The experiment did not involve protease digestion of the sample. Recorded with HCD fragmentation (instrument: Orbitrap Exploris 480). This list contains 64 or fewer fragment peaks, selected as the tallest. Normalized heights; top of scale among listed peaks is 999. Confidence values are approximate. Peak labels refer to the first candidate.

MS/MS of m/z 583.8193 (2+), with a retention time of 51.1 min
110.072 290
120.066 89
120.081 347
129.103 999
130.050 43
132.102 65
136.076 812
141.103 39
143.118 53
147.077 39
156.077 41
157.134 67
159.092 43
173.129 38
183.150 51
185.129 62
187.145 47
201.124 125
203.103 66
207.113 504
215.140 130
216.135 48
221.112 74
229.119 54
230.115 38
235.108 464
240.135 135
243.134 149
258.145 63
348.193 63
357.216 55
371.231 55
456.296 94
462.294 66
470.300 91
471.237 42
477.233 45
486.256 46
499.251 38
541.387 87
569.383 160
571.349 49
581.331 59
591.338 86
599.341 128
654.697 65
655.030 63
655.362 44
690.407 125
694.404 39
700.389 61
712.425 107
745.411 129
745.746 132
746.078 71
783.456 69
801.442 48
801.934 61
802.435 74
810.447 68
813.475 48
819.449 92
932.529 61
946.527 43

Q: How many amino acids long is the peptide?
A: It contains 10 residues.

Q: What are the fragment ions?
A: 120.066 y1, 221.112 y2, 462.294 y4, 591.338 y5, 690.407 y6, 819.449 y7, 932.529 y8, 235.108 b2, 348.193 b3, 477.233 b4, 946.527 b8, 203.103 y2-H2O, 801.442 y7-H2O, 207.113 a2, 357.216 int(VEK), 371.231 int(EKI), 470.300 int(VEKI), 486.256 int(EVEK), 136.076 immonium Y

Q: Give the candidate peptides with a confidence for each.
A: YALEVEKITT
Assignment confidence: firm, 99%

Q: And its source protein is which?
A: ATP-citrate synthase (ACLY, P53396, Homo sapiens), residues 1006 to 1015.

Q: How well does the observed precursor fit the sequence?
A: We calculate m/z 583.8188, so the error is +0.8 ppm.

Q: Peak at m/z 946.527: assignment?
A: You are looking at b8 at m/z 946.527, which corresponds to the first 8 residues (YALEVEKI), charge 1+.